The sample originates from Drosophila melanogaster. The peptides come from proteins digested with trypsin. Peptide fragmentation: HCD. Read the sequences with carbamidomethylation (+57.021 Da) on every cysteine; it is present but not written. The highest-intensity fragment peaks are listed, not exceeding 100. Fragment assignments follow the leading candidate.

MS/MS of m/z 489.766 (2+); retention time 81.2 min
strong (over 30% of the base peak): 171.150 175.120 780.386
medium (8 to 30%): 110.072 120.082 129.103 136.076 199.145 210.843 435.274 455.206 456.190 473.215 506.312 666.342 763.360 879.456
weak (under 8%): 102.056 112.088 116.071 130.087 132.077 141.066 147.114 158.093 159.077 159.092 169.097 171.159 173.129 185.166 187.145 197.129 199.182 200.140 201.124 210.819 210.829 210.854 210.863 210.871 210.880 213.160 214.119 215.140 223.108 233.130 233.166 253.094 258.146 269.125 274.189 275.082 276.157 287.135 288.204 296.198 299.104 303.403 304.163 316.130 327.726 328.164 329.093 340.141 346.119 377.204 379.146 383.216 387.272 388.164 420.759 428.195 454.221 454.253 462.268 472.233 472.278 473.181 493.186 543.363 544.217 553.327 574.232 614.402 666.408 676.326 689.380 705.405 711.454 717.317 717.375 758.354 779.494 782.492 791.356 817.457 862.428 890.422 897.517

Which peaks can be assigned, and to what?
112.09 imm(R-NH3) | 120.08 imm(F) | 158.09 y1-NH3 | 171.15 a2 | 175.12 y1 | 199.15 b2 | 214.12 int(VN) | 275.08 int(NC) | 288.20 y2 | 346.12 int(NCA) | 379.15 int(CAF) | 435.27 y3 | 455.21 b4-H2O | 456.19 b4-NH3 | 473.22 b4 | 493.19 int(NCAF) | 506.31 y4 | 666.34 y5 | 763.36 y6-NH3 | 780.39 y6 | 862.43 y7-NH3 | 879.46 y7

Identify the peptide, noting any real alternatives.
  VVNCAFLR | 99%

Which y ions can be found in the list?
y1, y2, y3, y4, y5, y6 and y7.

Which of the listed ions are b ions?
b2 and b4.

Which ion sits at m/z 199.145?
Peak m/z 199.145 -> b2: the first 2 residues (VV), charge 1+.